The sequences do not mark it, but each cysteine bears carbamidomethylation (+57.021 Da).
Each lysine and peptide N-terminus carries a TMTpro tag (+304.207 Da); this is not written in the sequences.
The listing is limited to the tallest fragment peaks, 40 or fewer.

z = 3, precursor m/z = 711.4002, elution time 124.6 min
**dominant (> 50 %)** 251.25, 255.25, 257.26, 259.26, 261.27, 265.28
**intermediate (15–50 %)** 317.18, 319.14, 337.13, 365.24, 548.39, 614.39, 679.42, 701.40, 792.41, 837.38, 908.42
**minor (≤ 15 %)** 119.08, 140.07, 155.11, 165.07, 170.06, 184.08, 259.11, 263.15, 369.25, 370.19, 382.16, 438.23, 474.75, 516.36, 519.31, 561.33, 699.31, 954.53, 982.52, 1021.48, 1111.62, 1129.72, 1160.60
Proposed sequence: STGDGDALPLSLSYK
Match confidence: 0.90
Competing matches: none found
PTMs: only the fixed ones; Chemical formula: C82[13C]14H156N18[15N]4O31; Monoisotopic mass: 2131.1658 Da; Error: +6.1 ppm; Backbone bonds with an ion: 4 of 14; Protein: Diphosphomevalonate decarboxylase (Mvd, G3GRT8); Precursor neutral mass: 2131.179 Da
Assigned peaks: {"y2 +YK": 614.39, "y3 +S": 701.40, "b6": 837.38, "b7 +A": 908.42}

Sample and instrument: Organism(s): Cricetulus griseus. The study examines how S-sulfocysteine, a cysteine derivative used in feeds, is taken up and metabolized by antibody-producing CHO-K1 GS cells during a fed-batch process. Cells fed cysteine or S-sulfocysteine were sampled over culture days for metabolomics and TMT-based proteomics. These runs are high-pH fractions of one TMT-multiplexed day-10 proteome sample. Sample conditions: run type: fraction series; strain: CHO-K1 GS; material: cells; extract: tryptic peptides, high pH reversed-phase fraction; fraction: fraction 2. Protease: trypsin. The data come from timsTOF Pro.